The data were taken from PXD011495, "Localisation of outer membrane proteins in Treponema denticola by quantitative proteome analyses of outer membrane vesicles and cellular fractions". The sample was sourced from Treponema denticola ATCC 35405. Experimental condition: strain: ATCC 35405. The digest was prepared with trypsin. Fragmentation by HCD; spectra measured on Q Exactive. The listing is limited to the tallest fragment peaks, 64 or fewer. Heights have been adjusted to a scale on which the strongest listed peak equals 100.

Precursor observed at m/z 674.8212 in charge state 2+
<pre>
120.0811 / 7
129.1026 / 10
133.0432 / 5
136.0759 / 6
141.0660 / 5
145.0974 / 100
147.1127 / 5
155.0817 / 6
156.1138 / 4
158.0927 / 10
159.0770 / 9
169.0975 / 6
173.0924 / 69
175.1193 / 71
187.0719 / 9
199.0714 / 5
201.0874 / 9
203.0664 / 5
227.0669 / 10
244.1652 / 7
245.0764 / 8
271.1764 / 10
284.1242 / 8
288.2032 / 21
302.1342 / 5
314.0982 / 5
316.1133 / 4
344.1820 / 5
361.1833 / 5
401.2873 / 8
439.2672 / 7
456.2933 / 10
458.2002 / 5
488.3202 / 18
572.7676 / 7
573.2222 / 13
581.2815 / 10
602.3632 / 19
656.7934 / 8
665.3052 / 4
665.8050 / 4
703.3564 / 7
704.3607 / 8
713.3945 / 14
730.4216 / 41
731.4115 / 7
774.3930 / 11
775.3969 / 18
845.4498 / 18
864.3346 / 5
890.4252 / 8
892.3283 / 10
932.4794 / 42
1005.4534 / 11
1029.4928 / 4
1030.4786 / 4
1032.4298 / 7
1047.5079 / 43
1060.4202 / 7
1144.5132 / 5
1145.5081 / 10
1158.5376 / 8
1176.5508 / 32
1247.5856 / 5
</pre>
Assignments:
145.0974 a2
175.1193 y1
173.0924 b2
1047.5079 y9
932.4794 y8
730.4216 y6
1176.5508 y10
288.2032 y2
602.3632 y5
845.4498 y7
488.3202 y4
713.3945 y6-NH3
158.0927 y1-NH3
271.1764 y2-NH3
227.0669 int ED-H2O
201.0874 int AE
1158.5376 y10-H2O
284.1242 b3-H2O
245.0764 int ED
401.2873 y3
155.0817 b2-H2O
203.0664 int DS
1247.5856 y11
302.1342 b3
1029.4928 y9-H2O
316.1133 int AED
1030.4786 y9-NH3
Assignment: TAEDSDQNSIIR - 99%
PTMs: none
Chemical formula: C53H89N17O24
Monoisotopic mass: 1347.6266 Da
Precursor mass error: +0.9 ppm
Bond coverage: 11 of 11
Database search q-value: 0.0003
Protein: PBS lyase HEAT-like repeat domain protein (TDE_0437, Q73QK6)
Organism: Treponema denticola
Precursor neutral mass: 1347.628 Da
Residues the ladder does not order: none